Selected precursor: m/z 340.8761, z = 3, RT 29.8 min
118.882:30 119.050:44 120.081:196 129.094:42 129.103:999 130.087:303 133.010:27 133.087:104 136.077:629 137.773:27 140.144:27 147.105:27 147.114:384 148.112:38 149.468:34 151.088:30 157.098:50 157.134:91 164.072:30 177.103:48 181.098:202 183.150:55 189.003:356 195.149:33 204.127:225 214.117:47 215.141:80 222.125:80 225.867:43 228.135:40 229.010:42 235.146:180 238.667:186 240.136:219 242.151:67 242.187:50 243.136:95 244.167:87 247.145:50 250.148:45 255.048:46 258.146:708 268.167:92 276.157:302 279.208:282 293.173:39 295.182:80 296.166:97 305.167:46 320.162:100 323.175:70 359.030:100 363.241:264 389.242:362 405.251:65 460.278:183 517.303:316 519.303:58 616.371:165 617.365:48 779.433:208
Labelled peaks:
y(1)-H2O 129.103
y(2)-H2O 258.146
imm Y 136.077
y(1) 147.114
y(3) 389.242
y(5) 517.303
y(1)-NH3 130.087
y(2) 276.157
y(7) 779.433
y(4) 460.278
y(6) 616.371
YVG internal 320.162
IE internal 243.136
IE-CO internal 215.141
GAI internal 242.151
b(3) 405.251
VG internal 157.098
b(2) 242.187
y(5)-H2O²⁺ 250.148
VGA internal 228.135
Likeliest peptide: IKYVGAIEK
How sure: 99%
Mods: none
Calculated mass: 1019.6015 Da
Explained intensity: 57%
Bond coverage: 7 of 8
Species: Homo sapiens
Measured neutral mass: 1019.606 Da
Order not fixed by the main ion series: I1-K2

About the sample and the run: Species: Homo sapiens. Peptides were generated by digestion with trypsin. The experiment used HCD for fragmentation.